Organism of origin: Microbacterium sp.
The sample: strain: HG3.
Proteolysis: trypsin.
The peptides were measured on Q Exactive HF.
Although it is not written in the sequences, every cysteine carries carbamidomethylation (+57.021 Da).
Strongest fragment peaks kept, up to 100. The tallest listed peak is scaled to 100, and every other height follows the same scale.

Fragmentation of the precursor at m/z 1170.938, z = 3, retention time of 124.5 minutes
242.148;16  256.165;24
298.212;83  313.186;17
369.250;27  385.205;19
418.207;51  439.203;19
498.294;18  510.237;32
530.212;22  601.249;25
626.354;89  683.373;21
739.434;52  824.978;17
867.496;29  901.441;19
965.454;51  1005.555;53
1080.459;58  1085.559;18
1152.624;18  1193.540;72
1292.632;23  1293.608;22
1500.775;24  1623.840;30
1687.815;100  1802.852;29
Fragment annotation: 242.148 is int. QI; 256.165 is int. ALA; 298.212 is b3; 313.186 is int. GAIA; 369.250 is b4; 418.207 is y4; 498.294 is b5; 626.354 is b6; 739.434 is b7; 867.496 is b9; 901.441 is y9-CH4SO; 965.454 is y9; 1080.459 is y10; 1193.540 is y11; 1292.632 is y12; 1623.840 is y16-CH4SO; 1687.815 is y16; 1802.852 is y17
Peptide matches:
1. LALAEQIGAIAIDDSKVDPVQAVLDETM[Oxidation]GLGADR (prob. 90%)
Modifications: oxidation on M28
Molecular formula: C150H252N40O54S
Share of listed intensity explained: 73%
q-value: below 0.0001
Stretches of unproven order: L1-L3, G8-A9, I10-V17, P19-A22, E26-L30, G31-R34